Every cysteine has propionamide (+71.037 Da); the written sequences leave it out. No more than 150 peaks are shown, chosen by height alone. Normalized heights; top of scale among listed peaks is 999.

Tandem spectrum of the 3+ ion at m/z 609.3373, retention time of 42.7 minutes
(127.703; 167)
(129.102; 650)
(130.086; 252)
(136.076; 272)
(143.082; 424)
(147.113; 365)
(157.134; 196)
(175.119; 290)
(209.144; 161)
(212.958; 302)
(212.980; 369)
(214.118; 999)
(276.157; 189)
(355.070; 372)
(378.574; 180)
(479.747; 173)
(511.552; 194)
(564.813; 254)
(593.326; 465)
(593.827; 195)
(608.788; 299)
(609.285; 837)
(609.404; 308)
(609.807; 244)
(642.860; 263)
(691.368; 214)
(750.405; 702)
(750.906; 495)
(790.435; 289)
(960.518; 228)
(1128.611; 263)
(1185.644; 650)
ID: AAALGSAVGPAGLVTGKEEK [near certain]
Molecular formula: C79H136N22O27
Monoisotopic mass: 1824.9945 Da
Mass error: -2.4 ppm
Explained intensity: 61%
Annotation: 147.113: y_1, 276.157: y_2, 691.368: y_6, 790.435: y_7, 960.518: y_9, 1128.611: y_11, 564.813: y_11++, 1185.644: y_12, 593.326: y_12++, 642.860: y_13++, 750.405: y_16++, 143.082: b_2, 214.118: b_3, 129.102: y_1-H2O, 130.086: y_1-NH3, 593.827: y_12++ M+1, 750.906: y_16++ M+1

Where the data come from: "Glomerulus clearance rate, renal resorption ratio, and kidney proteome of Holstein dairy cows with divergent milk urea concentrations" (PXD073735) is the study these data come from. The sample under study is from Bos taurus. Conditions of this sample: strain: German Holstein; material: kidney cortex and medulla; medium: total mixed ration, 15% crude protein. Proteins were digested with trypsin. What were the spectra measured on? Q Exactive HF.